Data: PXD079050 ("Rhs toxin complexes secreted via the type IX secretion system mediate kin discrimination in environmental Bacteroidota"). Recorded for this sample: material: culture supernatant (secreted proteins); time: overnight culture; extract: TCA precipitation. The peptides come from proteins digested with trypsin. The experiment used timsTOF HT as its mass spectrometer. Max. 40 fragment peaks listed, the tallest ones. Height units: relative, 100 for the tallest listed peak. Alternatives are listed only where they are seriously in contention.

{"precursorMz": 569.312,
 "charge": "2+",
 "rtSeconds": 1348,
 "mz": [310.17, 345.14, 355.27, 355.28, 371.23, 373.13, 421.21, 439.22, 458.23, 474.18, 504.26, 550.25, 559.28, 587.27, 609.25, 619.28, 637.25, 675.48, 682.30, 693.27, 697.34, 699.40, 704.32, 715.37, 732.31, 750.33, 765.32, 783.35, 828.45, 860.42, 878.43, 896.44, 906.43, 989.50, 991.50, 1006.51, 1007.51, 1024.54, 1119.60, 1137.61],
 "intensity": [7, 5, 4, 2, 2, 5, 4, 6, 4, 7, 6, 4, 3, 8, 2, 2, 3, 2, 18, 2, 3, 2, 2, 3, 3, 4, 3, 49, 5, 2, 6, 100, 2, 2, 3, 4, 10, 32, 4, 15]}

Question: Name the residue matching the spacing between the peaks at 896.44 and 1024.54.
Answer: Gap 128.10: lysine (K), residue mass 128.09.

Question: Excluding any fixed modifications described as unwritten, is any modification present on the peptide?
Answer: No modifications to list.

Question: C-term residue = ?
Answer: Lysine (K).

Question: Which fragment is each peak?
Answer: y2 310.17, internal TNE 345.14, b3 355.27, internal NEE 373.13, y3-H2O 421.21, y3 439.22, internal LTNE 458.23, internal TNEE 474.18, y8-NH3++ 504.26, y4-H2O 550.25, y5 682.30, b6 699.40, y6 783.35, b7 828.45, y7-H2O 878.43, y7 896.44, b8 991.50, y8-H2O 1006.51, y8-NH3 1007.51, y8 1024.54, precursor 1137.61

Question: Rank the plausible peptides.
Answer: LKLTNEEYK
Confidence in the match: 99%

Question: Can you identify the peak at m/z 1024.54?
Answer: That's y8 at m/z 1024.54, in other words the last 8 residues (KLTNEEYK), charge 1+.

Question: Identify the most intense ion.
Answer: The annotation at m/z 896.44 is y7, which stands for the last 7 residues (LTNEEYK), charge 1+.